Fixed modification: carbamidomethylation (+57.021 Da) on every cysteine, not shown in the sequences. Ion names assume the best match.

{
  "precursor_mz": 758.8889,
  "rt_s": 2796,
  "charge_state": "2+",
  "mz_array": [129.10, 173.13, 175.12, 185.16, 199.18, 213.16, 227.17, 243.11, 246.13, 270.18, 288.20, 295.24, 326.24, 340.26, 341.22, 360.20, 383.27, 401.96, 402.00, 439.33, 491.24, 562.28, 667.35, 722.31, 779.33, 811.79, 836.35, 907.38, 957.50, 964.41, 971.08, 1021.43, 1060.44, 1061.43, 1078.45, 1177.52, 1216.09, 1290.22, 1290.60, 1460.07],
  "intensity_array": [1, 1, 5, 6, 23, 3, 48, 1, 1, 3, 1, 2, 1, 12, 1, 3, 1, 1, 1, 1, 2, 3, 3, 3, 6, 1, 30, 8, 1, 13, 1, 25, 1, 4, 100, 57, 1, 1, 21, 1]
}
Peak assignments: 175.12 = y_1 +R, 360.20 = y_3 +AN, 491.24 = y_4 +M, 562.28 = y_5 +A, 722.31 = y_6 +C, 779.33 = y_7 +G, 836.35 = y_8 +G, 907.38 = y_9 +A, 964.41 = y_10 +G, 1021.43 = y_11 +G, 1078.45 = y_12 +G, 1177.52 = y_13 +V, 1290.60 = y_14 +I, 227.17 = b_2 +IL, 340.26 = b_3 +I, 439.33 = b_4 +V, 1061.43 = y_12-17, 199.18 = a_2, 185.16 = int. IV-28, 213.16 = int. IV, 243.11 = int. GGGA, 270.18 = int. IVG, 326.24 = int. LIV, 383.27 = int. LIVG
Best hit: ILIVGGGAGGCAMANR
Assignment confidence: very strong, 99%
Theoretical neutral mass: 1515.7650 Da | Precursor error: -1.2 ppm | Matched intensity: 95% | Species: Schistosoma mansoni | Observed mass: 1515.763 Da

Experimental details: Species: Schistosoma mansoni. Conditions of this sample: material: esophageal fragment of adult worm; time: adult, 45 days after mouse infection. Cleaved with trypsin. MS/MS acquired on Q Exactive HF.